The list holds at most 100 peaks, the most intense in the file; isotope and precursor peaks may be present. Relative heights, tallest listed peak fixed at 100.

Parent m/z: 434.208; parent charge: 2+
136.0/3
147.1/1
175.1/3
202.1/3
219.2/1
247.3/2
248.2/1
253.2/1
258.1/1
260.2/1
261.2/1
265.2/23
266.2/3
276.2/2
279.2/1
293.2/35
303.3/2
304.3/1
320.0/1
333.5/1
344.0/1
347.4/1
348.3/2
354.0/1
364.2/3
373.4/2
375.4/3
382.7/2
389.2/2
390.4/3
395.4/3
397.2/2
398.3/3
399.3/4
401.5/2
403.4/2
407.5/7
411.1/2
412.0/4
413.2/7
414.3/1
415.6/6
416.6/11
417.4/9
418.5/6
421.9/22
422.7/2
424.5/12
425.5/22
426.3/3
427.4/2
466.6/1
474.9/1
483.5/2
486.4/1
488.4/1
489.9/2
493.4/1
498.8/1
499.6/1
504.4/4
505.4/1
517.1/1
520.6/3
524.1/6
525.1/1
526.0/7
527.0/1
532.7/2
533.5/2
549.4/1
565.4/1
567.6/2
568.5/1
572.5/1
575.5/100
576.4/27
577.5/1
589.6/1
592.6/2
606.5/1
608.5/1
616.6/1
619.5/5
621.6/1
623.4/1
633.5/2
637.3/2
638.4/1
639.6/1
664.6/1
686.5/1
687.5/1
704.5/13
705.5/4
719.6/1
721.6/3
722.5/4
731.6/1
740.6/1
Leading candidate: YEAEVEK (98%)
Molecular formula: C38H58N8O15 | Explained intensity: 52% | Bonds covered: 6 of 6 | Observed mass: 866.401 Da | Peptide ends: one end was not made by the enzyme | Residues whose order the peaks leave open: none
Interpreted peaks:
y2 276.2
y3 375.4
y4 504.4
y5 575.5
y6 704.5
b2 293.2
b3 364.2
b6 721.6
a2 265.2
precursor-H2O^2 425.5
y4 iso1 505.4
y5 iso1 576.4
y6 iso1 705.5

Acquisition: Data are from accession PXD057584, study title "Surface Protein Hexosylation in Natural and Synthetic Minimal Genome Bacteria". The study's record names Mycoplasmoides genitalium G37 and Mycoplasma mycoides subsp. capri str. GM12. The digestion used trypsin. Tandem mass spectra were obtained on LTQ Orbitrap Velos Pro. Low-resolution MS/MS; allow 0.5 m/z on fragment masses.